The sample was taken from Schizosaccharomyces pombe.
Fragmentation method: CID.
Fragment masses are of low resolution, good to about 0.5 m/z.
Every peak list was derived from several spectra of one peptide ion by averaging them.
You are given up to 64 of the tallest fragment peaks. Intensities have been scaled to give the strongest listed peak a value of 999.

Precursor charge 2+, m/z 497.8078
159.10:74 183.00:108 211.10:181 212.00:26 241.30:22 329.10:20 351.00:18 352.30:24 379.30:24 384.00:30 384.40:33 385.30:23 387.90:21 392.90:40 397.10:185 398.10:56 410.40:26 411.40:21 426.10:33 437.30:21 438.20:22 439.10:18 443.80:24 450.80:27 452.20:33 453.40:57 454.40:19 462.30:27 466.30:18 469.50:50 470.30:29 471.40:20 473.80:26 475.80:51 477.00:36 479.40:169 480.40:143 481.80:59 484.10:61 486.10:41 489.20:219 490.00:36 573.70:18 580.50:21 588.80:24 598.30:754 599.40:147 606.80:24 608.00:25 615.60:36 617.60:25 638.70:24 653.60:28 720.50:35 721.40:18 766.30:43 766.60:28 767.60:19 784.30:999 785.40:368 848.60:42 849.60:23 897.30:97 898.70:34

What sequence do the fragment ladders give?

The neutral mass of the precursor (m/z 497.8078, 2+) is 993.601 Da.

Take water plus a proton (19.018) as the start and read the y series from the C-terminus:
y(n) 598.30: +579.28 = a gap that this step does not resolve
y(n) 784.30: +186.00 = W
y(n) 897.30: +113.00 = L/I
Between the last y ion and the whole peptide (MH+): 97.31 = P

b ladder from the N-terminus, baseline proton = 1.007:
b2 211.10: +210.09 = possibly L/I + P (order not shown)
b3 397.10: +186.00 = W
b(n) 720.50: +323.40 = possibly H + W (order not shown)
b(n) 848.60: +128.10 = K/Q
Whole peptide (MH+, less water) minus the last b ion: 128.00 = K/Q

From these steps alone: PLW<323.40>(K/Q)(K/Q). Each L may be isoleucine.

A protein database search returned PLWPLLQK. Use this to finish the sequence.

PLL accounts for the 323.40 gap (calc. 323.221).
The peptide's calculated mass is 993.601 Da.

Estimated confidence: 0.99
Peak annotations: 159.10 = imm(W) | 183.00 = a2 | 211.10 = b2 | 397.10 = b3 | 398.10 = b3 13C | 598.30 = y5 | 599.40 = y5 13C | 720.50 = b6 | 721.40 = b6 13C | 784.30 = y6 | 785.40 = y6 13C | 848.60 = b7 | 849.60 = b7 13C | 897.30 = y7